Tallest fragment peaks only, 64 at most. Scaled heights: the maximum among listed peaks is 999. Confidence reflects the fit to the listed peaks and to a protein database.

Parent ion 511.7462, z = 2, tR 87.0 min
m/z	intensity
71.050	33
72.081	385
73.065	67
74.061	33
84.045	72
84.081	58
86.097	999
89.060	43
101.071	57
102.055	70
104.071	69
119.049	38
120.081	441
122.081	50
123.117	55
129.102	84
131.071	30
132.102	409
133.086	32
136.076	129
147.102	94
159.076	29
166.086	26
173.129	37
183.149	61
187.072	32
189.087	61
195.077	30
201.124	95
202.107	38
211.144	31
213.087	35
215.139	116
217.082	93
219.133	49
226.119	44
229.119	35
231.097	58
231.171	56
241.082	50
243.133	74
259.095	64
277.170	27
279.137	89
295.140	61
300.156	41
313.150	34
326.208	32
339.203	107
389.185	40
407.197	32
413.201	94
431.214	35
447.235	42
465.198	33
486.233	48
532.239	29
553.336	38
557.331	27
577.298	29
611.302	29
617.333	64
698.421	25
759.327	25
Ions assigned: 132.102: y1, 279.137: y2, 407.197: y3, 617.333: y5, 259.095: b2, 215.139: y2-CH4SO, 389.185: y3-H2O, 553.336: y5-CH4SO, 241.082: b2-H2O, 102.055: a1, 231.097: a2, 183.149: internal PI-CO, 211.144: internal PI, 339.203: internal PIQ, 84.045: immonium E-H2O, 86.097: immonium L/I, 101.071: immonium Q, 120.081: immonium F
Putative peptide: EEFPIQM[Oxidation]L
Reliability: 99%
Close rivals: n/a
Modifications: oxidation on M7
Elemental formula: C46H71N9O15S
Error: -1.2 ppm
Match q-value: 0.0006
Protein match: FAD-dependent oxidoreductase domain-containing protein 2 (FOXRED2, Q8IWF2)
Position in protein: 470-477
Measured neutral mass: 1021.478 Da
Order not fixed by the main ion series: P4-I5

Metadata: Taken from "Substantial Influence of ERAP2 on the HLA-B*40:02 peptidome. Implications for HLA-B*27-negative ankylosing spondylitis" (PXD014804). Organism: Homo sapiens. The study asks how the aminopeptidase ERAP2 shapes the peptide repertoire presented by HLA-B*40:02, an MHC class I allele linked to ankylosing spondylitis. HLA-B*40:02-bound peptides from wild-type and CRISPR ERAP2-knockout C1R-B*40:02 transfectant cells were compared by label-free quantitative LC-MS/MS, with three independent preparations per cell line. Experimental condition: strain: HMy2.C1R transfected with HLA-B*40:02; material: B lymphoblastoid cells; extract: HLA class I-bound peptides (W6/32 immunoaffinity, acid elution). The peptides were not produced by a protease digestion step. Fragmentation: HCD; instrument: Q Exactive.